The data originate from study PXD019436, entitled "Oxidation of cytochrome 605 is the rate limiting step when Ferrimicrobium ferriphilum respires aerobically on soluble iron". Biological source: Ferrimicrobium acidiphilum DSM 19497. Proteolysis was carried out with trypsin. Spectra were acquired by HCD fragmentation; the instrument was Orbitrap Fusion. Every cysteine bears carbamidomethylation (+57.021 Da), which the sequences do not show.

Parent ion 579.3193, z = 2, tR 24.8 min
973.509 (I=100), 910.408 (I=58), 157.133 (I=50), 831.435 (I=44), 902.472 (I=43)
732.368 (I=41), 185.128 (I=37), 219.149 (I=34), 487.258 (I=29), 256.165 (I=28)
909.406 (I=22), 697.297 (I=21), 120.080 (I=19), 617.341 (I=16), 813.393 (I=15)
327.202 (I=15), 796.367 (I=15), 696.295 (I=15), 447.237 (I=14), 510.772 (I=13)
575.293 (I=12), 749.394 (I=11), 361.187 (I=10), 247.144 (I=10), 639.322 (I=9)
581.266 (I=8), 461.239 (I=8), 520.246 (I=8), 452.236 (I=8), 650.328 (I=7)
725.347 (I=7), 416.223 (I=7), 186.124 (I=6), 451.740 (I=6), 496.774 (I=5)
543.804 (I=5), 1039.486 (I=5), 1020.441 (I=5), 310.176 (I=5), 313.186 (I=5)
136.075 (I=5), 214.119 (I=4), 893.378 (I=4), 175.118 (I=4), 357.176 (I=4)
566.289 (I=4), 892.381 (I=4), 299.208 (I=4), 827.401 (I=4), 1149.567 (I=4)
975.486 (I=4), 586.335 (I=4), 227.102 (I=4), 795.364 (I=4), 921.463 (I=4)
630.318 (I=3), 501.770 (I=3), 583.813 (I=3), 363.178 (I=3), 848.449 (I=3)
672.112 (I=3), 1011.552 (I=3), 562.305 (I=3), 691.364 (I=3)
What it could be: {"AIAAVN[Deamidated]GLHYK": "near certain"}
Chemical formula: C53H84N14O15
Backbone bonds with an ion: 8 of 10
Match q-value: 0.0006
Protein match: Periplasmic binding protein domain-containing protein (FEAC_28220, A0A0D8FQN3)
Position in protein: 335-345
Peak labels:
y2 +YK 310.176
y3 +H 447.237
y5 +GL 617.341
y6 +N[Deamidated] 732.368
y7 +V 831.435
y7²⁺ 416.223
y8 +A 902.472
y8²⁺ 451.740
y9 +A 973.509
y9²⁺ 487.258
y10²⁺ +I 543.804
b2 +AI 185.128
b3 +A 256.165
b4 +A 327.202
a2 157.133
a4 299.208
internal AAVN[Deamidated] 357.176
imm Y 136.075